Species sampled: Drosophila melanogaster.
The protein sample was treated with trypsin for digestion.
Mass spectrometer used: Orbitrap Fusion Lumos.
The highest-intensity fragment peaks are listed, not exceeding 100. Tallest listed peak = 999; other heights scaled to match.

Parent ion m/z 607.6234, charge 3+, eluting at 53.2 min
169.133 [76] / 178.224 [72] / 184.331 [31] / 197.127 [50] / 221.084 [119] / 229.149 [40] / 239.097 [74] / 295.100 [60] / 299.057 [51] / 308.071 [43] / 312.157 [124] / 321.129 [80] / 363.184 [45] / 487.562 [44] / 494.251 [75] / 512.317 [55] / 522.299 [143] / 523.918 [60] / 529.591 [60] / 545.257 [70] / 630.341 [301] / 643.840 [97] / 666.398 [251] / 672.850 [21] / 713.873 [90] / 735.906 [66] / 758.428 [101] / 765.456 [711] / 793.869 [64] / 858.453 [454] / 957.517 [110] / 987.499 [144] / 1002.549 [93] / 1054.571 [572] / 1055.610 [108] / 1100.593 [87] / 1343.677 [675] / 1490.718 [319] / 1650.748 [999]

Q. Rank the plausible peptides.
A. GLC(cam)M(ox)GWLNDHVYAIR
Posterior probability: 0.99
Other contenders: none

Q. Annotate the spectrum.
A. 522.299 is y4, 758.428 is y6, 987.499 is y8, 494.251 is y8(2+), 1100.593 is y9, 643.840 is y10(2+), 1343.677 is y11, 1490.718 is y12, 1650.748 is y13
Probably mixed in: KGVNLPGVPVDLPAVSEK/3 at m/z 607.02, with 363.184 is y3, 512.317 is b5, 630.341 is y6, 765.456 is b8, 858.453 is y8, 957.517 is y9, 1054.571 is y10